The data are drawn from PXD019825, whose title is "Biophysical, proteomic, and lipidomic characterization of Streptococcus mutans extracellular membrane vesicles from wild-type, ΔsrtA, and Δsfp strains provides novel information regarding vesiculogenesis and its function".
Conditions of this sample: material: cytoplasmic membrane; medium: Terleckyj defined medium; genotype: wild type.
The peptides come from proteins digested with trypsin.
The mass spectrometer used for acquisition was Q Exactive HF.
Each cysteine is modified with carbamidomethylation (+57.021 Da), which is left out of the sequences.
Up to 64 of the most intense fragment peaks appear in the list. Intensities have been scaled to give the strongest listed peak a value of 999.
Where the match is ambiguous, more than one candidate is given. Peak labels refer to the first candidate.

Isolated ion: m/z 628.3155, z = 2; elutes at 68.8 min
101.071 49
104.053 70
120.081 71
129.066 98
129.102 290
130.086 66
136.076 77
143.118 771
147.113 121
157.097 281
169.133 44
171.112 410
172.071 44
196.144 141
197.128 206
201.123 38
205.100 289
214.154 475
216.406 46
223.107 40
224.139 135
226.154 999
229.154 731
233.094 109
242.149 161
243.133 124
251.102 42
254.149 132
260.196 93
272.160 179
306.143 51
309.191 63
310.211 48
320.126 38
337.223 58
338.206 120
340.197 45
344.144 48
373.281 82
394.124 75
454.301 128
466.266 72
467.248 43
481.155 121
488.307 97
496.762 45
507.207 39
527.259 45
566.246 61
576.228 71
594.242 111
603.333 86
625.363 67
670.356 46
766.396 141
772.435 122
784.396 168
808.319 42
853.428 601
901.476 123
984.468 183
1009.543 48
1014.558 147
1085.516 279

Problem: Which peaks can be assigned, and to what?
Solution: 147.113 [y1 +K]; 260.196 [y2 +I]; 373.281 [y3 +L]; 488.307 [y4 +D]; 603.333 [y5 +D]; 766.396 [y6 +Y]; 853.428 [y7 +S]; 984.468 [y8 +M]; 1085.516 [y9 +T]; 171.112 [b2 +AV]; 272.160 [b3 +T]; 129.102 [y1-18]; 130.086 [y1-17]; 254.149 [b3-18]; 143.118 [a2]; 320.126 [int. TMS]; 344.144 [int. DDL]; 394.124 [int. YDD]; 481.155 [int. SYDD]; 507.207 [int. YDDL]; 104.053 [imm M]; 136.076 [imm Y]

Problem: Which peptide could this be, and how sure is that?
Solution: {"AVTMSYDDLIK": "99%"}

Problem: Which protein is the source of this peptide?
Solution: Ribosome-binding ATPase YchF (ychF, A0AAX1K1Y5), residues 327 to 337.

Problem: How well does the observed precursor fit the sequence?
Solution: m/z (calc) = 628.3156; error = -0.1 ppm.

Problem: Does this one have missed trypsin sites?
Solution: The peptide contains none.

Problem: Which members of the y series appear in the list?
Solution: y1, y2, y3, y4, y5, y6, y7, y8 and y9.